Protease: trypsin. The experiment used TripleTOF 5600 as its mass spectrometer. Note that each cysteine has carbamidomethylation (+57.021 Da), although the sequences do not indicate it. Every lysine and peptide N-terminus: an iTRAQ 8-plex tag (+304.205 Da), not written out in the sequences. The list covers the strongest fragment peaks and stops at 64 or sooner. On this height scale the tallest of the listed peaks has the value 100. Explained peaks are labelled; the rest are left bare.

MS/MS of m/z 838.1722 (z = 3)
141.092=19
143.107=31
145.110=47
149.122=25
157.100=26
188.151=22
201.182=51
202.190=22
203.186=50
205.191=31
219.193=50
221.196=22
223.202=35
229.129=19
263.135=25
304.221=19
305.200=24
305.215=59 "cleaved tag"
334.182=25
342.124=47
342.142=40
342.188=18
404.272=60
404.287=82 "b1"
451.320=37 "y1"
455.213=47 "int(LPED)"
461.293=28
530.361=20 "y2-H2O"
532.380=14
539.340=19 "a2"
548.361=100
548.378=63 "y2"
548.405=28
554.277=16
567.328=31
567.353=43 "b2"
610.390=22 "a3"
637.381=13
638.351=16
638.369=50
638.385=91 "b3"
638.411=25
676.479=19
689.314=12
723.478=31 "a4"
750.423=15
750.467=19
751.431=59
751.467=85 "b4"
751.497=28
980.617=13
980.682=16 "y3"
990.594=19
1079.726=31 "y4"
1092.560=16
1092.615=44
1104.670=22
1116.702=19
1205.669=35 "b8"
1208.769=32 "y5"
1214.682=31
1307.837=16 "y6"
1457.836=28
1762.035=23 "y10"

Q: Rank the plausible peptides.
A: VYALPEDLVEVKPK
Conf.: almost certain, 99%
Also possible: none

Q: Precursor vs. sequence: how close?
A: The error is -5.3 ppm, given a calculated m/z of 838.1766.

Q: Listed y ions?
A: y1, y2, y3, y4, y5, y6 and y10.

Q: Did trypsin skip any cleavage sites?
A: No site was missed.